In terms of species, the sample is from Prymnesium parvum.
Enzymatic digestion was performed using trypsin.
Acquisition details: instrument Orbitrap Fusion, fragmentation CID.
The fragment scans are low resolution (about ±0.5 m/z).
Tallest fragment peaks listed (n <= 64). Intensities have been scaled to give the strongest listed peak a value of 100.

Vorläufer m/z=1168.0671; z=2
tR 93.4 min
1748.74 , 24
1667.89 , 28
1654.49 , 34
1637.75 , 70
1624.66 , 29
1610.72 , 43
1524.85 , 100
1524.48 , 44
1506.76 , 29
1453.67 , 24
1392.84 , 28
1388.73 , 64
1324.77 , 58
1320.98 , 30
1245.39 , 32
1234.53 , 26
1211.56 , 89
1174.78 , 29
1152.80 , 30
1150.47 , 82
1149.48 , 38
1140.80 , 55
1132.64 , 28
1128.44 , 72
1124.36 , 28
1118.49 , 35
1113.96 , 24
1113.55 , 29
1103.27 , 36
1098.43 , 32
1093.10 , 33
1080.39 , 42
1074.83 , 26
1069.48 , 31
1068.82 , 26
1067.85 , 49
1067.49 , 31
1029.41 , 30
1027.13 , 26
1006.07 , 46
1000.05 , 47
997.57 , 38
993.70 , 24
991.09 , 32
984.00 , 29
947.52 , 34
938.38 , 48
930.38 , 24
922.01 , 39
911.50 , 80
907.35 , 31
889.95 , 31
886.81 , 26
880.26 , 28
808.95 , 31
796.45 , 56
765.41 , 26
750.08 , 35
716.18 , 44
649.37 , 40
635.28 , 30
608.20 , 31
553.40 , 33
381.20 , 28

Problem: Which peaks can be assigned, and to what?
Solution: y4 at 553.40, y6 +KD at 796.45, y7 +D at 911.50, y10 +NAD at 1211.56, y11 +L at 1324.77, y12 +E at 1453.67, y13 +A at 1524.85, y14 +I at 1637.75, y17^2 +INE at 997.57, b15 at 1667.89, y13-H2O at 1506.76, y15-H2O at 1748.74, b9-H2O at 993.70

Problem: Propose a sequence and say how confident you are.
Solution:
  ILDINEIAELNADDKDTYNR - 0.99

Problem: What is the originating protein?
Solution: Uncharacterized protein (AB1Y20_009951, A0AB34K5Z0), residues 208 to 227.

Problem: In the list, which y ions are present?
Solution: y4, y6, y7, y10, y11, y12, y13, y14 and y17.

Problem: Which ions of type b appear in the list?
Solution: b15.